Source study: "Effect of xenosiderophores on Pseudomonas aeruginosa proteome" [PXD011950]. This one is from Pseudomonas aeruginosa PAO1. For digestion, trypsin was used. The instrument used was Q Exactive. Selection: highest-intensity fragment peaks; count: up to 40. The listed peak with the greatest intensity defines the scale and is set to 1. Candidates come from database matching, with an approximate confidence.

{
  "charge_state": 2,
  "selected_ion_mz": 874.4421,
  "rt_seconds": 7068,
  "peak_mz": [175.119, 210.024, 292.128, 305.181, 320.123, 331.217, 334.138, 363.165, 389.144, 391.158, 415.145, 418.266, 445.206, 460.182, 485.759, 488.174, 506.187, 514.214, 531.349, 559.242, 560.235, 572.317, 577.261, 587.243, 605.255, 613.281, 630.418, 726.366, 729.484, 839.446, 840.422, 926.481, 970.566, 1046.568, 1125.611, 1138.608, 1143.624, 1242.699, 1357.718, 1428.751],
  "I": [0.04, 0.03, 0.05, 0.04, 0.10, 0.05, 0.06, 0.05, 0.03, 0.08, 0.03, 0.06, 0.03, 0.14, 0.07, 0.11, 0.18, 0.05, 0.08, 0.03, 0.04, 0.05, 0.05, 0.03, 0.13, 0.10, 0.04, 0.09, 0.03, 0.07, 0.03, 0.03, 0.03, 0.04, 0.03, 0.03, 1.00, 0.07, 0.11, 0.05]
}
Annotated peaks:
305.18 → y3
418.27 → y4
531.35 → y5
630.42 → y6
729.48 → y7
1046.57 → y10
1143.62 → y11
572.32 → y11^2
1242.70 → y12
1357.72 → y13
1428.75 → y14
320.12 → b3
391.16 → b4
506.19 → b5
605.26 → b6
1125.61 → y11-H2O
488.17 → b5-H2O
587.24 → b6-H2O
292.13 → a3
363.17 → a4
577.26 → a6
334.14 → FAD internal
415.15 → PSDD internal
514.21 → PSDDV internal
613.28 → PSDDVV internal
Putative peptide: N[Deamidated]GFADVPSDDVVILSAK
Estimated confidence: firm, 98%
Modified residues: deamidation on N1
Formula: C77H122N18O28
Calculated monoisotopic mass: 1746.8676 Da
Precursor error: +1.2 ppm
Explained intensity: 78%
Cleavages seen: 10 of 16
Species: Pseudomonas aeruginosa
Order not shown by the fragments: N1-F3, S8-D10, S15-K17